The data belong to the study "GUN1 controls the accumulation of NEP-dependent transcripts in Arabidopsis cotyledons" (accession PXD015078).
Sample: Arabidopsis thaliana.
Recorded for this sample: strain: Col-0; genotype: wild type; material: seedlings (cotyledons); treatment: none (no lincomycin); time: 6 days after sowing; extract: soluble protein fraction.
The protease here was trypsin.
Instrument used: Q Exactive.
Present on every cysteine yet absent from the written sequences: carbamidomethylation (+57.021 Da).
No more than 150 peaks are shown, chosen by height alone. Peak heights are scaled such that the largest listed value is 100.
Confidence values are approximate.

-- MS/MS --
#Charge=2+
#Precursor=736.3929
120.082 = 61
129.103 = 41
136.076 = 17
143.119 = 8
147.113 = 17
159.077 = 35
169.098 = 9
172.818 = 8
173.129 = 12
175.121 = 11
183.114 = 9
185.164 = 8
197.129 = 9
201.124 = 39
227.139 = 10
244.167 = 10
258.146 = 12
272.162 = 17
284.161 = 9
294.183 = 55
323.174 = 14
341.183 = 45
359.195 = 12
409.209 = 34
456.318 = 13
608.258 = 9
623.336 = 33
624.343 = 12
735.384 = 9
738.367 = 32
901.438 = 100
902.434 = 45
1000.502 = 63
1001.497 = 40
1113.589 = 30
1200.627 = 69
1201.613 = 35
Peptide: TGISLVYDTIDFK [99%]
Calculated monoisotopic mass: 1470.7606 Da
Precursor neutral mass: 1470.771 Da
Residues whose order the peaks leave open: T1-G2, T9-I10
Ions assigned: y7 at 901.438 | y10 at 1200.627 | y8 at 1000.502 | immonium F at 120.082 | y2 at 294.183 | y7 iso1 at 902.434 | b4-H2O at 341.183 | y1-H2O at 129.103 | y8 iso1 at 1001.497 | internal IS at 201.124 | b2 at 159.077 | y3 at 409.209 | y5 at 623.336 | y6 at 738.367 | y9 at 1113.589 | immonium Y at 136.076 | b3 at 272.162 | y1 at 147.113 | internal GIS at 258.146 | internal IS-CO at 173.129 | y5 iso1 at 624.343 | b4 at 359.195 | a3 at 244.167 | internal IS-H2O at 183.114